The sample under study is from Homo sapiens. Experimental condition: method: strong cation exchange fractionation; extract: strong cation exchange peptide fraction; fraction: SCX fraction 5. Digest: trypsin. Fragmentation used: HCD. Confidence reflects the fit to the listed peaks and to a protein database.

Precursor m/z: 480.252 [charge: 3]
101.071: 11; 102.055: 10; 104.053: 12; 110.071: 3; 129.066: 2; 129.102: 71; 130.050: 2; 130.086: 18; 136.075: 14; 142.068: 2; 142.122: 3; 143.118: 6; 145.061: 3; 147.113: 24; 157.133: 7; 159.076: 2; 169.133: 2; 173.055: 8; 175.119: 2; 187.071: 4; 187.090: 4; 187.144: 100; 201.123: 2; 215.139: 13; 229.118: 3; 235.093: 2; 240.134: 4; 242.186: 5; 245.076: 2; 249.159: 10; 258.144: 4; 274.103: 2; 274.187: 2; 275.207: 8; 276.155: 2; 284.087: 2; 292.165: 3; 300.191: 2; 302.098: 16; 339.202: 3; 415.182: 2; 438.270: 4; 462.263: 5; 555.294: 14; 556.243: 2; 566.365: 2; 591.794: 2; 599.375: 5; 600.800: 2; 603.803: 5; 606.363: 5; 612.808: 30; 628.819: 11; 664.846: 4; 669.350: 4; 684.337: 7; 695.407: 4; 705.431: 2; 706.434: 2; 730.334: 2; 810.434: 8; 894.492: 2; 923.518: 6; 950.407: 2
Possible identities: {"TLDGELDEKYKK": "99%"}
Modified residues: none
Chemical formula: C63H103N15O23
Calculated mass: 1437.7351 Da
Share of listed intensity explained: 75%
Bonds covered: 10 of 11
Source protein: Laminin subunit beta-1 (LAMB1, P07942)
Residues: 1689-1700
Taxon: Homo sapiens
Observed mass: 1437.734 Da
What each peak is:
  147.11 y1
  275.21 y2
  438.27 y3
  566.37 y4
  695.41 y5
  810.43 y6
  923.52 y7
  462.26 y7++
  555.29 y9++
  612.81 y10++
  669.35 y11++
  215.14 b2
  129.10 y1-H2O
  130.09 y1-NH3
  339.20 y5-H2O++
  603.80 y10-H2O++
  187.14 a2
  145.06 internal-DG-CO
  159.08 internal-GE-CO
  173.06 internal-DG
  187.07 internal-GE
  201.12 internal-LD-CO
  229.12 internal-LD
  240.13 internal-EK-H2O
  245.08 internal-DE
  258.14 internal-EK
  284.09 internal-DGE-H2O
  292.17 internal-KY
  302.10 internal-DGE
  415.18 internal-LDGE
  102.06 imm E
  136.08 imm Y